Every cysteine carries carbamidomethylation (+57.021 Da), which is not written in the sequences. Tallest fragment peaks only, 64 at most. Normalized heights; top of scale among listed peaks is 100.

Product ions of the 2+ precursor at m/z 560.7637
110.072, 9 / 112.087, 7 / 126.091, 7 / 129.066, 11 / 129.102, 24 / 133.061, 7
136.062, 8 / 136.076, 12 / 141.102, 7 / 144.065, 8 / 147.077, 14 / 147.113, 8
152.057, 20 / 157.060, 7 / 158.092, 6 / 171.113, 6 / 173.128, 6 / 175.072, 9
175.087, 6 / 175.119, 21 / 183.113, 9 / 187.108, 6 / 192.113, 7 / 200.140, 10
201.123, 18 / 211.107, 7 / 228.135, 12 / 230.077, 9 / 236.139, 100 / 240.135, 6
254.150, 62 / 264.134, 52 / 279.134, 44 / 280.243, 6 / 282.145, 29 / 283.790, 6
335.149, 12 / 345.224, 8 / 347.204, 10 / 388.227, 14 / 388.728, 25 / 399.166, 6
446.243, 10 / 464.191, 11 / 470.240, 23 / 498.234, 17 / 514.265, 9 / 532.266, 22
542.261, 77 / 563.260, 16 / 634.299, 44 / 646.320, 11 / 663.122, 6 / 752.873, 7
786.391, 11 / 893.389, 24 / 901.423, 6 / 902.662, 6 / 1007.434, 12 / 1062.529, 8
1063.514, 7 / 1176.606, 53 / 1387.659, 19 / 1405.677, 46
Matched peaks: 175.119 y1 +R, 335.149 y2 +C, 464.191 y3 +E, 563.260 y4 +V, 634.299 y5 +A, 893.389 y7 +GW(ox), 1007.434 y8 +N, 228.135 b2 +IN, 158.092 y1-NH3, 211.107 b2-NH3, 200.140 a2, 112.087 imm R-NH3
Peptide: INGW(ox)AVECR, probability 75%

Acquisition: Sample organism: Homo sapiens. Experimental condition: strain: HEK293T; material: cell lysate pulldown; extract: neutravidin affinity pulldown. Peptides were produced with trypsin as the protease. Instrument = Orbitrap Exploris 480. Charge deconvolution was applied to those fragments whose charge was readable.